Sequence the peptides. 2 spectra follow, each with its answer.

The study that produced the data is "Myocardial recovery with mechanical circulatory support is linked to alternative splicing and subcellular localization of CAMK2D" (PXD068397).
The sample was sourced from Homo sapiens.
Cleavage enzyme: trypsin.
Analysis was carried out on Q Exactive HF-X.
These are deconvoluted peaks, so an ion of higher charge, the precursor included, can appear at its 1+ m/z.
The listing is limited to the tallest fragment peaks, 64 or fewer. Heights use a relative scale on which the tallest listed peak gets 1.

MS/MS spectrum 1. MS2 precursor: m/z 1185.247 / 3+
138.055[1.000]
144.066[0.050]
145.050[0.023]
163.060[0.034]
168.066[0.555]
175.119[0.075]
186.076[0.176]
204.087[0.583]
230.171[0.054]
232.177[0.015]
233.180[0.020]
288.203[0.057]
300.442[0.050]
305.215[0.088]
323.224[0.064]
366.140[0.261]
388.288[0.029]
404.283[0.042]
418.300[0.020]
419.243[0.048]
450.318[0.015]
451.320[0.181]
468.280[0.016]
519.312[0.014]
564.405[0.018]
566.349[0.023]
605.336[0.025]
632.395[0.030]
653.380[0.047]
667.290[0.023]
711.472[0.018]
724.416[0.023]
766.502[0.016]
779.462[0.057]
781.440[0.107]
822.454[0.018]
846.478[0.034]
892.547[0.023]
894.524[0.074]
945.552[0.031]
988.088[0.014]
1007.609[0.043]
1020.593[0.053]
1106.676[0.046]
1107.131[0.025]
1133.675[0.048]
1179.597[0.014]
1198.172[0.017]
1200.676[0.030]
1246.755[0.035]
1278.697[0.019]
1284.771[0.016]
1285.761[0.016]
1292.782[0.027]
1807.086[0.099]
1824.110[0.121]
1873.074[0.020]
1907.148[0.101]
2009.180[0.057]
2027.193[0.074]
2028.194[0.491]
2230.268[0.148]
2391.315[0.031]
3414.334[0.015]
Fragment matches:
138.055  HexNAc fragment
144.066  HexNAc fragment
168.066  HexNAc-2H2O
186.076  HexNAc-H2O
204.087  HexNAc
305.215  cleaved tag
366.140  HexHexNAc
451.320  y1
566.349  y2
653.380  y3
724.416  y4
781.440  y5
894.524  y6
1007.609  y7
1106.676  y8
1292.782  y10
1824.110  Y0
2027.193  Y1
2230.268  Y2
Assignment: (+304.21)-NLSVVILGASDK(+304.21), glycosylated (about 1728 Da of glycan, composition uncertain), taking the precursor as the M+2 isotope peak [fairly confident, 90%]

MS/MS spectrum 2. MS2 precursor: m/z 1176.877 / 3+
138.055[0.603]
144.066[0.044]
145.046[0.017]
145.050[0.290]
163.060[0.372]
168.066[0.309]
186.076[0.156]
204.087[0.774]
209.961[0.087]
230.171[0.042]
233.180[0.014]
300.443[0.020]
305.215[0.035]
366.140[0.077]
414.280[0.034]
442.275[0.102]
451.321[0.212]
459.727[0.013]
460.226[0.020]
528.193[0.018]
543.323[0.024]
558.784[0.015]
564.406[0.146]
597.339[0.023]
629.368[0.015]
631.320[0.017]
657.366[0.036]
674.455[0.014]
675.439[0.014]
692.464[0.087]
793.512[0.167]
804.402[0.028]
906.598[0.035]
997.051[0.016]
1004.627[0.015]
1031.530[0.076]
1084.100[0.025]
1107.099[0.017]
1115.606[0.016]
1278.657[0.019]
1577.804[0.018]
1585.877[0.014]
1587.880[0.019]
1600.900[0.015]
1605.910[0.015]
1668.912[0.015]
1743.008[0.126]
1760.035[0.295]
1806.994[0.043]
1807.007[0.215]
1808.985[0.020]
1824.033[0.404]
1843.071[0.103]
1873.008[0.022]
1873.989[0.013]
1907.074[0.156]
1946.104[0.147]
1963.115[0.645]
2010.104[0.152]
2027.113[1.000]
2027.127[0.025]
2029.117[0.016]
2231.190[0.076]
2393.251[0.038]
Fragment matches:
138.055  HexNAc fragment
144.066  HexNAc fragment
168.066  HexNAc-2H2O
186.076  HexNAc-H2O
204.087  HexNAc
305.215  cleaved tag
366.140  HexHexNAc
414.280  a1
442.275  b1
451.321  y1
459.727  b5^2
460.226  b5^2 13C
528.193  Hex2HexNAc
543.323  b2
564.406  y2
629.368  a3
657.366  b3
674.455  y3-H2O
675.439  y3-NH3
692.464  y3
793.512  y4
804.402  b4
906.598  y5
1031.530  b6
1115.606  Y2^2
1824.033  Y0
2027.113  Y1
Assignment: (+304.21)-HTNM(+15.99)N(+1702.58)LTQLK(+304.21) picked at isotope +2 [fairly confident, 90%]
Explained intensity: 58%
Bond coverage: 9 of 9
From protein: Serum paraoxonase/arylesterase 2 (PON2, Q15165)